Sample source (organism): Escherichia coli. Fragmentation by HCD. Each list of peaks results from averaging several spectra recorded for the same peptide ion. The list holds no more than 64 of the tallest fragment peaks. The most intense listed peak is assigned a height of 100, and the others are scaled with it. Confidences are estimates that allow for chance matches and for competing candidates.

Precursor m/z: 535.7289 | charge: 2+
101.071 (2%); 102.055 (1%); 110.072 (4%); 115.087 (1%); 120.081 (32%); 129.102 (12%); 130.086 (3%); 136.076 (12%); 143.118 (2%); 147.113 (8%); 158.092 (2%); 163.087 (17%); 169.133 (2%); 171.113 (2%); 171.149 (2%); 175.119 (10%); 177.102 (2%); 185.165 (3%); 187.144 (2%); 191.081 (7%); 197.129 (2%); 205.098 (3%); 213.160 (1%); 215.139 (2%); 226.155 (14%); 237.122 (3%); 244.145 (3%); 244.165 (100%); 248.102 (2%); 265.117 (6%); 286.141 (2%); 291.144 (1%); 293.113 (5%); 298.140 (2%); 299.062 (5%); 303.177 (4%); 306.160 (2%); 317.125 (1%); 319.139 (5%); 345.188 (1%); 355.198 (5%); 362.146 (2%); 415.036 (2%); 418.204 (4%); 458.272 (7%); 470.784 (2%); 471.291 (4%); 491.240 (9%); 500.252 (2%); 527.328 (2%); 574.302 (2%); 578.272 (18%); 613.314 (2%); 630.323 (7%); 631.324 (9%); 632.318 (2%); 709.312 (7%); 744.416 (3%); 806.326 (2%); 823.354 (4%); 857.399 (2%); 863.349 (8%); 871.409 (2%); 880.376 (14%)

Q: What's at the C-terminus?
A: Arginine [R].

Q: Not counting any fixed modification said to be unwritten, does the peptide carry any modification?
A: Yes, the peptide bears carbamylation on the N-terminus.

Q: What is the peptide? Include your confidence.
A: [Carbamyl]-FGNMSGQMR (99%)

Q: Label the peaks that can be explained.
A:
| m/z | ion |
|---|---|
| 101.071 | Imm-Q |
| 120.081 | Imm-F |
| 158.092 | y1-17 |
| 163.087 | a1 |
| 175.119 | y1 |
| 191.081 | b1 |
| 248.102 | b2 |
| 306.160 | y2 |
| 317.125 | internal GQM |
| 362.146 | b3 |
| 491.240 | y4 |
| 578.272 | y5 |
| 709.312 | y6 |
| 806.326 | y7-17 |
| 823.354 | y7 |
| 863.349 | y8-17 |
| 880.376 | y8 |

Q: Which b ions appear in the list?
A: b1, b2 and b3.

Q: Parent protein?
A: NAD(P)H dehydrogenase (quinone) (wrbA, P0A8G6), residues 80 to 88.